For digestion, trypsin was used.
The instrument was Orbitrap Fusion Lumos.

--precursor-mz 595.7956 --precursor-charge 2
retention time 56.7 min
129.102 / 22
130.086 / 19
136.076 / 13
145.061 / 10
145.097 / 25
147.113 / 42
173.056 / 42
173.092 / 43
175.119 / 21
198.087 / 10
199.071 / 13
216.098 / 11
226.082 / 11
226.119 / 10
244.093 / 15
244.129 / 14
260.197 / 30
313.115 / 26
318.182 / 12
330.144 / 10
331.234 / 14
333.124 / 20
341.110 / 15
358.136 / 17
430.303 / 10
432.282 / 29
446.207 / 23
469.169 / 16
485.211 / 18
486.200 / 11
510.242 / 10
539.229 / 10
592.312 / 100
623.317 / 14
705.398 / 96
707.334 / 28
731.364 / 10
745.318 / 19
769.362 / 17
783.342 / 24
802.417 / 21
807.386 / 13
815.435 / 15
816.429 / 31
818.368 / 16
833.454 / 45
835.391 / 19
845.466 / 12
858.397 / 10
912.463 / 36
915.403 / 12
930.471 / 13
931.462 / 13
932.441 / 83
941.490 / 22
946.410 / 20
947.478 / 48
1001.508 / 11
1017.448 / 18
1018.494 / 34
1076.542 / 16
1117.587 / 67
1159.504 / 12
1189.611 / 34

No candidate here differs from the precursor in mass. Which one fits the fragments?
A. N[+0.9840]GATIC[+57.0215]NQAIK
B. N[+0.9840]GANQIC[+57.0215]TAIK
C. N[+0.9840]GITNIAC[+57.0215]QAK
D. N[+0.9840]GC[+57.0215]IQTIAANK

It is B, N[+0.9840]GANQIC[+57.0215]TAIK.

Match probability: 95%
Marked peaks: y_1 = 147.113, y_2 = 260.197, y_3 = 331.234, y_4 = 432.282, y_5 = 592.312, y_6 = 705.398, y_7 = 833.454, b_2 = 173.056, b_3 = 244.093, b_4 = 358.136, b_5 = 486.200, y_1-18 = 129.102, y_1-17 = 130.086, y_7-17 = 816.429, y_8-17 = 930.471, y_9-17 = 1001.508, b_3-18 = 226.082, b_4-17 = 341.110, b_5-17 = 469.169, a_2 = 145.061, a_3 = 216.098, internal C[+57.0215]TA = 333.124, internal IC[+57.0215]TA = 446.207